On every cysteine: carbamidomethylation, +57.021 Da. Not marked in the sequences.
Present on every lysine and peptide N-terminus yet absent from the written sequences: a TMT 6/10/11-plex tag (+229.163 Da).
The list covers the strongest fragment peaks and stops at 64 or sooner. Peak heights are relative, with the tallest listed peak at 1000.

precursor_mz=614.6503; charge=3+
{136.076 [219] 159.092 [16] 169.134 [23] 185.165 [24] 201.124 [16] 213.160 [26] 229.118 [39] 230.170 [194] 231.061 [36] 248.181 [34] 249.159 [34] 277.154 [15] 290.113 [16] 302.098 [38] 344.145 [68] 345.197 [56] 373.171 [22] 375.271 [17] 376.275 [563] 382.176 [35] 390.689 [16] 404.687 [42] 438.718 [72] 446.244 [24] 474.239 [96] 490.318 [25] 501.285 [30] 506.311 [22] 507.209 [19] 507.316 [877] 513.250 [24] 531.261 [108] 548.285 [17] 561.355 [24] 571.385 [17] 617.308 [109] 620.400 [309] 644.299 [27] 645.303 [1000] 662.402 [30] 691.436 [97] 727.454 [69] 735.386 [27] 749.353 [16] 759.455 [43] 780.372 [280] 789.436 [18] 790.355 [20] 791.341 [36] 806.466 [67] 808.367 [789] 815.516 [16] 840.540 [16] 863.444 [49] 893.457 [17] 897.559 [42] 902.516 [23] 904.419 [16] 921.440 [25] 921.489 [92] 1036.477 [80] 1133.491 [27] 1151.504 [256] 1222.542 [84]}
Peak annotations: 376.275 y_1; 507.316 y_2; 620.400 y_3; 691.436 y_4; 806.466 y_5; 921.489 y_6; 345.197 b_1; 474.239 b_2; 531.261 b_3; 645.303 b_4; 808.367 b_5; 1036.477 b_7; 1151.504 b_8; 1222.542 b_9; 789.436 y_5-NH3; 513.250 b_3-H2O; 790.355 b_5-H2O; 791.341 b_5-NH3; 904.419 b_6-NH3; 1133.491 b_8-H2O; 446.244 a_2; 617.308 a_4; 780.372 a_5; 201.124 int. LD-CO; 229.118 int. LD; 231.061 int. DD; 249.159 int. YL-CO; 277.154 int. YL; 302.098 int. DDA; 344.145 int. LDD; 507.209 int. YLDD; 136.076 imm Y; 230.170 tag ion
Interpretation: DEGNYLDDALMK 99%
Calculated monoisotopic mass: 1840.9283 Da | Precursor error: +0.4 ppm | Matched intensity: 87% | Observed mass: 1840.929 Da | Order taken from the database: none
Likely also present: EAALILGVSPTANK (3+, m/z 614.71): 490.318 y_2; 501.285 b_3; 561.355 y_3; 662.402 y_4; 727.454 b_5; 759.455 y_5; 840.540 b_6; 897.559 b_7

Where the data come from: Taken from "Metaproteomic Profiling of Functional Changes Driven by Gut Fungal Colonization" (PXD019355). The specimen is from Mus musculus. Recorded for this sample: material: jejunal tissue. Digest: trypsin. MS instrument: Orbitrap Fusion Lumos | fragmentation: HCD.